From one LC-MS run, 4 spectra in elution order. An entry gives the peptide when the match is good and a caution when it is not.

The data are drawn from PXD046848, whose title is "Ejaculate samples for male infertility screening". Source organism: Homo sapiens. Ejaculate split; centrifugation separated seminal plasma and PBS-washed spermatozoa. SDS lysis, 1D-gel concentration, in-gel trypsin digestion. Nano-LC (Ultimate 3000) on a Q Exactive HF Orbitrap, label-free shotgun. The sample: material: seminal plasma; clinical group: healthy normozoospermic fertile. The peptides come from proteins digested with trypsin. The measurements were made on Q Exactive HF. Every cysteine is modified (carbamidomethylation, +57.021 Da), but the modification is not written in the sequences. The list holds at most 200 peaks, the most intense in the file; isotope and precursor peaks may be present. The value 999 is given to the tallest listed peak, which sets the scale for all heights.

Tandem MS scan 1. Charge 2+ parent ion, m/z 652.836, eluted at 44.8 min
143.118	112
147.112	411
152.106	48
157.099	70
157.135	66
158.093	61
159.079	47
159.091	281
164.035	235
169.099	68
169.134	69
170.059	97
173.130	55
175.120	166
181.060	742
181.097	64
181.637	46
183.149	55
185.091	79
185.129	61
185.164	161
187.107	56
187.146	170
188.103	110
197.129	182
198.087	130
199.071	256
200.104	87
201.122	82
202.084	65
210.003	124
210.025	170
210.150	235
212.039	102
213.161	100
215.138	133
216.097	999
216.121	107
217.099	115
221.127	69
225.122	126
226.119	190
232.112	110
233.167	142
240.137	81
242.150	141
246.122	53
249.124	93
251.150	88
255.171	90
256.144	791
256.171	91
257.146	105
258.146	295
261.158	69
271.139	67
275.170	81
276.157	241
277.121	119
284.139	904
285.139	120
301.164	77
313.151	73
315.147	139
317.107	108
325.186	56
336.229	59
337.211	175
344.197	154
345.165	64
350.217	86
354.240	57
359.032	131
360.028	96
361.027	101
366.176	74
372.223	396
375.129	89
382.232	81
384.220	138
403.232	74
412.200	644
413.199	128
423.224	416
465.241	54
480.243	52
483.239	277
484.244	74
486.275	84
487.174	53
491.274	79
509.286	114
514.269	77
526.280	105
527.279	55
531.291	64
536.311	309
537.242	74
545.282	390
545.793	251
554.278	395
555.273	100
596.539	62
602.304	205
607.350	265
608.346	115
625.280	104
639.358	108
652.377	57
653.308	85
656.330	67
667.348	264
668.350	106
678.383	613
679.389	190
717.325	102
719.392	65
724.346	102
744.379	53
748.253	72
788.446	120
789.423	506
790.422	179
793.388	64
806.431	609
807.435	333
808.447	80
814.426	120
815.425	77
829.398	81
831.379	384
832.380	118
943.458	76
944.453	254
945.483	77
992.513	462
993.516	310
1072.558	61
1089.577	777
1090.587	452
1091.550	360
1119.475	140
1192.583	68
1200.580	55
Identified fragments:
147.112  y(1)
276.157  y(2)
423.224  y(3)
536.311  y(4)
607.350  y(5)
678.383  y(6)
806.431  y(7)
992.513  y(8)
1089.577  y(9)
545.282  y(9)^2+
216.097  b(2)
313.151  b(3)
258.146  y(2)-H2O
788.446  y(7)-H2O
789.423  y(7)-NH3
1072.558  y(9)-NH3
198.087  b(2)-H2O
199.071  b(2)-NH3
188.103  a(2)
271.139  int. QAA
403.232  int. AALF
412.200  int. QPW
159.091  immonium W
217.099  b(2) 13C
679.389  y(6) 13C
790.422  y(7)-NH3 13C
807.435  y(7) 13C
993.516  y(8) 13C
1090.587  y(9) 13C
Matches: {"SQPWQAALFEK": "99%"}
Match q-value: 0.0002 | Measured neutral mass: 1303.657 Da

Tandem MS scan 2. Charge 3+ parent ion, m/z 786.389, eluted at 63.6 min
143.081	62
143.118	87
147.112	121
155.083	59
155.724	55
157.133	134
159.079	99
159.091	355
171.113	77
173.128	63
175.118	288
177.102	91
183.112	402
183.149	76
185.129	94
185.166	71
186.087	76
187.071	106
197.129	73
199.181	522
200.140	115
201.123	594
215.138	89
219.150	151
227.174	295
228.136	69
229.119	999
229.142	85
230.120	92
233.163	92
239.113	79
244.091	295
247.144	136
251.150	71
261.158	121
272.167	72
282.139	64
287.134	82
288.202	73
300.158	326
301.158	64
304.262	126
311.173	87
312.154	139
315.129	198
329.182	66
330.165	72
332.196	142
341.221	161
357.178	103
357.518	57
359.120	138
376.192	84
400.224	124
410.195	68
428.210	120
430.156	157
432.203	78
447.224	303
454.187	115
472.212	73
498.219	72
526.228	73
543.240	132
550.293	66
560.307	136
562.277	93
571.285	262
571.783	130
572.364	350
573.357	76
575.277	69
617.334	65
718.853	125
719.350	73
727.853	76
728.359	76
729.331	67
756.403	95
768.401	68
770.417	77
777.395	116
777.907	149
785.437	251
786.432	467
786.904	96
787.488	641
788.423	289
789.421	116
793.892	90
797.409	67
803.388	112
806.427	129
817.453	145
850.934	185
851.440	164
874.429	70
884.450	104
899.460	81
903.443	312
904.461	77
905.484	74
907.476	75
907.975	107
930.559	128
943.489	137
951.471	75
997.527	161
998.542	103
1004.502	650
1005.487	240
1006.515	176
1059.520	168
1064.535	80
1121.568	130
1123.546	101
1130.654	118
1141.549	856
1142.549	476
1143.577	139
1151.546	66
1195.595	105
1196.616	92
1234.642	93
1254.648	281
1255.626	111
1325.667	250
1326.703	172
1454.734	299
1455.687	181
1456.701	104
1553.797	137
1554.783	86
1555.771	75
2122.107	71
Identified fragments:
175.118  y(1)
288.202  y(2)
788.423  y(7)
903.443  y(8)
1004.502  y(9)
1141.549  y(10)
571.285  y(10)^2+
1254.648  y(11)
1325.667  y(12)
1454.734  y(13)
727.853  y(13)^2+
1553.797  y(14)
777.395  y(14)^2+
850.934  y(15)^2+
907.476  y(16)^2+
1064.535  y(20)^2+
229.119  b(2)
300.158  b(3)
357.178  b(4)
472.212  b(5)
543.240  b(6)
803.388  b(8)
770.417  y(7)-H2O
1123.546  y(10)-H2O
562.277  y(10)-H2O^2+
718.853  y(13)-H2O^2+
768.401  y(14)-H2O^2+
282.139  b(3)-H2O
454.187  b(5)-H2O
884.450  b(9)-H2O
201.123  a(2)
329.182  a(4)
143.118  int. LG-CO
157.133  int. AL-CO
171.113  int. LG
185.129  int. AL
187.071  int. DA
200.140  int. NL-CO
219.150  int. FV-CO
228.136  int. NL
233.163  int. LF-CO
239.113  int. HT
244.091  int. DAG
247.144  int. FV
251.150  int. IH
261.158  int. LF
315.129  int. AGDA
332.196  int. ALF
359.120  int. DAGD
447.224  int. DALF
230.120  b(2) 13C
301.158  b(3) 13C
571.783  y(10)^2+ 13C
719.350  y(13)-H2O^2+ 13C
728.359  y(13)^2+ 13C
789.421  y(7) 13C
851.440  y(15)^2+ 13C
907.975  y(16)^2+ 13C
1142.549  y(10) 13C
Matches: {"LDAGDALFVEAIHTDTDNLGIR selected as M+1": "85%"}
Measured neutral mass: 2356.145 Da (M+1 peak)

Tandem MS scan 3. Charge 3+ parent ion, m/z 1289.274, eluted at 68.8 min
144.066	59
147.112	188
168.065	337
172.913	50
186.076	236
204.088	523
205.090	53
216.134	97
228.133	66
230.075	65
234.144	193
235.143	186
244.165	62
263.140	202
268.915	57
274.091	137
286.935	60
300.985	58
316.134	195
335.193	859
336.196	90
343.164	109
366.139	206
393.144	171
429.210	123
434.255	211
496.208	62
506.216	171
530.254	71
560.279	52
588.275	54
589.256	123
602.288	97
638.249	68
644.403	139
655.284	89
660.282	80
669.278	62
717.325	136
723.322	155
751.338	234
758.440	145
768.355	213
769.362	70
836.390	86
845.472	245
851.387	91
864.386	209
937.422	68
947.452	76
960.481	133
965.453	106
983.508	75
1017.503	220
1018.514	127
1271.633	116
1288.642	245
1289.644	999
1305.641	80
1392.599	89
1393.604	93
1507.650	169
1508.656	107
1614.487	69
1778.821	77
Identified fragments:
147.112  y(1)
234.144  y(2)
335.193  y(3)
434.255  y(4)
644.403  y(6)
758.440  y(8)
845.472  y(9)
960.481  y(10)
1017.503  y(11)
1507.650  y(15)
263.140  b(2)
655.284  b(5)
768.355  b(6)
216.134  y(2)-H2O
638.249  b(5)-NH3
751.338  b(6)-NH3
965.453  b(8)-NH3
235.143  a(2)
228.133  int. NL
230.075  int. DN
316.134  int. PAM(+15.99)
660.282  int. PAM(+15.99)ICA
336.196  y(3) 13C
769.362  b(6) 13C
1018.514  y(11) 13C
1508.656  y(15) 13C
Matches: {"YVYDNLITPAM(+15.99)ICAGFLQGNVDSCQGDSGGPLVTSK selected as M+2": "80%"}
Measured neutral mass: 3864.800 Da (M+2 peak)

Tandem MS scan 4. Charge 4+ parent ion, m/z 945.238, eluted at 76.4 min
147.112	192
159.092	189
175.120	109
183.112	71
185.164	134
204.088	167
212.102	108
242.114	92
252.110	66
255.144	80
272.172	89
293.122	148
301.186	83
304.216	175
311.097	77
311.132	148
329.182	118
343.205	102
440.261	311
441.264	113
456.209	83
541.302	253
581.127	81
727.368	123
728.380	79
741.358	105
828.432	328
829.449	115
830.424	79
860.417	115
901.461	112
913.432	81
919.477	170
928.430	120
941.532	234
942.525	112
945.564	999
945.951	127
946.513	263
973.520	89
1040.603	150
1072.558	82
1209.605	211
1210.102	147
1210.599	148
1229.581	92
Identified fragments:
175.120  y(1)
272.172  y(2)
343.205  y(3)
440.261  y(4)
541.302  y(5)
860.417  y(7)
973.520  y(8)
1072.558  y(9)
1209.605  y(21)^2+
329.182  b(4)
919.477  b(9)
255.144  y(2)-NH3
741.358  y(6)-H2O
212.102  b(3)-H2O
901.461  b(9)-H2O
301.186  a(4)
242.114  int. PGS
159.092  immonium W
441.264  y(4) 13C
1210.102  y(21)^2+ 13C
1210.599  y(21)^2+ 13C2
Matches: {"ATGVFTTLQPGSSIPPYNTEVTETTIVITW(+31.99)TPAPR": "40%"}
Measured neutral mass: 3776.923 Da